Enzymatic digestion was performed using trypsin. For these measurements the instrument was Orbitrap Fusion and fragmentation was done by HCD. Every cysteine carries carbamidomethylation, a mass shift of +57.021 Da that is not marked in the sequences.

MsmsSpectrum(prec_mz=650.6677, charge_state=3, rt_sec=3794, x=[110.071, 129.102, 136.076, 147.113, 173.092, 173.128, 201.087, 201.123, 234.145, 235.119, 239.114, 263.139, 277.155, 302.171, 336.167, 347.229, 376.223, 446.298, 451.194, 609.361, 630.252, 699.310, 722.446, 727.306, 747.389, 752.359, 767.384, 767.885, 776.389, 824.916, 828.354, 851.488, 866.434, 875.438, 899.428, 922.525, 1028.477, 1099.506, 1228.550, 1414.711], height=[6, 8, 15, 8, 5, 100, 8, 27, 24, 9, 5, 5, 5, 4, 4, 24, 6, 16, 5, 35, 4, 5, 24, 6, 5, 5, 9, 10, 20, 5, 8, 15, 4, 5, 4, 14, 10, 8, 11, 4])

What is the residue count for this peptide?
Residues: 17.

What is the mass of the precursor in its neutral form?
M = (m/z − 1.00728) × 3 = 1948.981 Da.

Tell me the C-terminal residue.
K = lysine.

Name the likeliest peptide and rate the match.
SITPHTDFEAEIYVLSK, probability 99%

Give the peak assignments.
  110.07 Imm-H
  129.10 y_1-H2O
  136.08 Imm-Y
  147.11 y_1
  173.09 internal EA-CO
  173.13 a_2
  201.09 internal EA
  201.12 b_2
  234.15 y_2
  235.12 internal PH
  239.11 internal HT
  263.14 internal YV
  277.16 internal IY
  302.17 b_3
  336.17 internal TPH
  347.23 y_3
  376.22 internal IYV
  446.30 y_4
  451.19 internal PHTD
  609.36 y_5
  722.45 y_6
  727.31 internal PHTDFE
  752.36 b_7
  767.38 y_13-H2O++
  767.89 y_13-H2O++ isotope
  776.39 y_13++
  824.92 y_14++
  851.49 y_7
  866.43 y_15-H2O++
  875.44 y_15++
  899.43 b_8
  922.53 y_8
  1028.48 b_9
  1099.51 b_10
  1228.55 b_11
  1414.71 y_12

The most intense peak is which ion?
The signal at m/z 173.128 is annotated a_2: the first 2 residues (SI), charge 1+, minus CO.

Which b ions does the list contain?
b2, b3, b7, b8, b9, b10 and b11.